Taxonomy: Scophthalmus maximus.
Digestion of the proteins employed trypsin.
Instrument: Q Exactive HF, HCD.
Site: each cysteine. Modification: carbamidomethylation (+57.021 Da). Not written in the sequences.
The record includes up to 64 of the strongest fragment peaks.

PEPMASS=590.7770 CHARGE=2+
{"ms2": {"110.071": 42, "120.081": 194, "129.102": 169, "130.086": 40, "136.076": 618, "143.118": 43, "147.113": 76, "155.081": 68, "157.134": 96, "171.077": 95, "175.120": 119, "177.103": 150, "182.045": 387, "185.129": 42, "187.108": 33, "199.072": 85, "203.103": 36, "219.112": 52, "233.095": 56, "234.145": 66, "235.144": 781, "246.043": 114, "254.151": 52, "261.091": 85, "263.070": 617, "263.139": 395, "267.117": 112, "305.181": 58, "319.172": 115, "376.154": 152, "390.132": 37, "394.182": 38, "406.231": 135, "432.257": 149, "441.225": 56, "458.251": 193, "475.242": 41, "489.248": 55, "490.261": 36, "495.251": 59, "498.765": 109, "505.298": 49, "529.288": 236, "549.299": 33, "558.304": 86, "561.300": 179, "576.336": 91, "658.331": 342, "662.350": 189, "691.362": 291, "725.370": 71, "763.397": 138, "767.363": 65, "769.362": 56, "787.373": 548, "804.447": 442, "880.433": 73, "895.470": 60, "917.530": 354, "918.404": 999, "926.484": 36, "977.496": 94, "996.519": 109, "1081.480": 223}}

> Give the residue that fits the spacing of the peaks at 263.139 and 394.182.
Between the peaks lies a gap of 131.043, matching methionine (M), for which the residue mass is 131.040.

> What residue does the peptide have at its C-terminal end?
Arginine, R.

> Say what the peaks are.
175.120 [y1], 458.251 [y3], 529.288 [y4], 658.331 [y5], 787.373 [y6], 1081.480 [y8], 263.139 [b2], 394.182 [b3], 441.225 [y3-NH3], 769.362 [y6-H2O], 235.144 [a2], 233.095 [ME-CO internal], 261.091 [ME internal], 390.132 [MEE internal], 136.076 [Imm-Y]

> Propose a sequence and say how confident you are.
1. VYMEEAPWR, 0.99